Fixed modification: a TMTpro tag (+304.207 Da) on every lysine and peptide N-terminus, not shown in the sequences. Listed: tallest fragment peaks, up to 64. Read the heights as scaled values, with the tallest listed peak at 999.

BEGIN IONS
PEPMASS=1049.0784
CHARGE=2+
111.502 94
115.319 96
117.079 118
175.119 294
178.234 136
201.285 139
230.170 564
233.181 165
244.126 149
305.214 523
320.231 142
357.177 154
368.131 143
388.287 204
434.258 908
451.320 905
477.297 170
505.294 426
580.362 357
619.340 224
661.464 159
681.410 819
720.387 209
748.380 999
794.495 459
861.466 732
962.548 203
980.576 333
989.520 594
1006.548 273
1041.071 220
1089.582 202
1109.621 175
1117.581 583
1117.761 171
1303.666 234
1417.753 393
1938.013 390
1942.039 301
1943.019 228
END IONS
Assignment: EANELQQWITEK (0.99)
Precursor mass error: +1.1 ppm
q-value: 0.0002
Protein match: Spectrin alpha chain, non-erythrocytic 1 (Sptan1, P16546)
Residues: 1099-1110
Taxon: Mus musculus
Neutral mass: 2096.142 Da
Order taken from the database: none
Peak identities: 305.214 (whole tag); 357.177 (int(NEL)); 434.258 (b1); 451.320 (y1); 477.297 (a2); 505.294 (b2); 580.362 (y2); 619.340 (b3); 681.410 (y3); 720.387 (a4); 748.380 (b4); 794.495 (y4); 861.466 (b5); 980.576 (y5); 989.520 (b6); 1089.582 (a7); 1117.581 (b7); 1303.666 (b8)

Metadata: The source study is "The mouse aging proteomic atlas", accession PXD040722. The biological material was derived from Mus musculus. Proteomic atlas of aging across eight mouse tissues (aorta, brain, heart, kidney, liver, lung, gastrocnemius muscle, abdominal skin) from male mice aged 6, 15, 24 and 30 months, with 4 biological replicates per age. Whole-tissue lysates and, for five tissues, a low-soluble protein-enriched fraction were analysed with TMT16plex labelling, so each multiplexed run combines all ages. Sample details: strain: C57BL/6J; genotype: wild type; mixed in run: ages 6, 15, 24 and 30 months. The enzyme used for digestion was trypsin. MS instrument: Orbitrap Fusion Lumos.